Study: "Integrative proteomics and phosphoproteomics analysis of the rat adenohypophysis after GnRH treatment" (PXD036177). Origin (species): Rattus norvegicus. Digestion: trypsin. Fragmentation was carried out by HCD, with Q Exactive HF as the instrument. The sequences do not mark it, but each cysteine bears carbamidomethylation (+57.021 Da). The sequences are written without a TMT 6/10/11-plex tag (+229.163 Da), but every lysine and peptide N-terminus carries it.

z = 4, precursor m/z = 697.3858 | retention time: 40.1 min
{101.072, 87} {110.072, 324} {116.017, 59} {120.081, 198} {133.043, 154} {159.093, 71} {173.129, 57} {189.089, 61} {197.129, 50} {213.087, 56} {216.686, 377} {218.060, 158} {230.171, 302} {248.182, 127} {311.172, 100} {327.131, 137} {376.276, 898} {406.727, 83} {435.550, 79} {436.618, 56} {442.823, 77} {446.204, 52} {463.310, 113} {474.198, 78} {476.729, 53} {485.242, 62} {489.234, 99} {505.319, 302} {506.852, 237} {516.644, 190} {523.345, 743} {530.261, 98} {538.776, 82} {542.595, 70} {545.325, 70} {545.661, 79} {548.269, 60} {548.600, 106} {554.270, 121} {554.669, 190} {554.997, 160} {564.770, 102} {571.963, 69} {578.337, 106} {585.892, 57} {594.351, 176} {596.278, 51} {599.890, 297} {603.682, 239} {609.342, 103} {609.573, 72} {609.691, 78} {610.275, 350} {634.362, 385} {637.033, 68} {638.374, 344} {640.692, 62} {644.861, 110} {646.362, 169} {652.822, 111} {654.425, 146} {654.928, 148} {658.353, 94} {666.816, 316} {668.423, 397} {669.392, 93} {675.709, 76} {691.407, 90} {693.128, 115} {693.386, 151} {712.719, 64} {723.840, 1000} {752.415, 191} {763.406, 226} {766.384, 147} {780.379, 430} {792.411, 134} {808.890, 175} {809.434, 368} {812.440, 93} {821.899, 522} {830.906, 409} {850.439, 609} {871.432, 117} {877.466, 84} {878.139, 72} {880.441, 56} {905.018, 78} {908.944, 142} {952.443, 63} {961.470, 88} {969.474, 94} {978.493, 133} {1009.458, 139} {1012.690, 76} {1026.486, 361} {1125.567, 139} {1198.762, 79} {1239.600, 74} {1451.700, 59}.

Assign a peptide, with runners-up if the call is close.
KLALQWHPDNFQSEEEK (99%)

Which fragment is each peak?
y1	376.276
y5	850.439
b7^2	668.423
y3	634.362
imm. H	110.072
y2	505.319
intact tag	230.171
b6^2	599.890
b11^3	603.682
b5^2	506.852
y4	763.406
imm. F	120.081
b9^3	516.644
b12^3	646.362
y7	1125.567
int(PDN)	327.131
y6	978.493
precursor-NH3^4	693.128
y11^3	530.261
y6-NH3	961.470
imm. Q	101.072
b6	1198.762
int(PDNF)	474.198
b11^2	905.018
b4^2	442.823
b5	1012.690
y8	1239.600
imm. W	159.093
y10	1451.700
Apparently also in the isolation window: DRVPDSCCINITVGCGNDFK/4 at m/z 697.09, with y2 523.345, y3 638.374, y4 752.415, y5 809.434, y6 969.474, y7 1026.486